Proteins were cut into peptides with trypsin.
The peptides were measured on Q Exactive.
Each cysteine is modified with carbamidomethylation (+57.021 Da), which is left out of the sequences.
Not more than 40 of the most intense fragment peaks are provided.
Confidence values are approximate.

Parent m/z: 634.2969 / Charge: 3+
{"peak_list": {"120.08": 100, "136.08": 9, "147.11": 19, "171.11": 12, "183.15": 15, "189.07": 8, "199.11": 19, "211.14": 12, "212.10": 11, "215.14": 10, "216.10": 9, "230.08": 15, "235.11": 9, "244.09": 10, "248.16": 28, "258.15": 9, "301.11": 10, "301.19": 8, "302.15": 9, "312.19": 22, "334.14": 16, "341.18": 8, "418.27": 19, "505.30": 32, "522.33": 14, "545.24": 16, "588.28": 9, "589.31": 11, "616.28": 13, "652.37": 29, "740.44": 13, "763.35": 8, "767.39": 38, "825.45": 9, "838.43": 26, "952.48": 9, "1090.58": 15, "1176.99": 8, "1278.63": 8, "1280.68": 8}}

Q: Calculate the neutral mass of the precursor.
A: 1899.869 Da, where the mass equals 3 times (m/z − 1.00728).

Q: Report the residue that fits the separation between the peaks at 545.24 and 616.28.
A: The gap comes to 71.04. The residue that fits is alanine (A), residue mass 71.04.

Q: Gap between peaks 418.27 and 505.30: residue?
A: A residue mass of 87.03, that of serine (S), matches the observed gap of 87.03.

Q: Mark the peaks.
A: 120.08 is Imm-F; 767.39 is y7; 505.30 is y5; 652.37 is y6; 248.16 is y2; 838.43 is y8; 147.11 is y1; 418.27 is y4; 545.24 is b5; 334.14 is internal DAF; 230.08 is internal DN; 616.28 is b6; 171.11 is internal GI; 215.14 is internal LT; 244.09 is internal QD; 301.11 is internal ADN; 216.10 is internal QD-CO; 588.28 is a6; 952.48 is y9; 258.15 is internal SGL; 235.11 is internal FS; 302.15 is b3; 763.35 is b7; 189.07 is b2

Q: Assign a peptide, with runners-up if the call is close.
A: MGIQDAFADNADFSGLTK
Confidence in the match: very high, 99%

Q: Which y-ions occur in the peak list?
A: y1, y2, y4, y5, y6, y7, y8 and y9.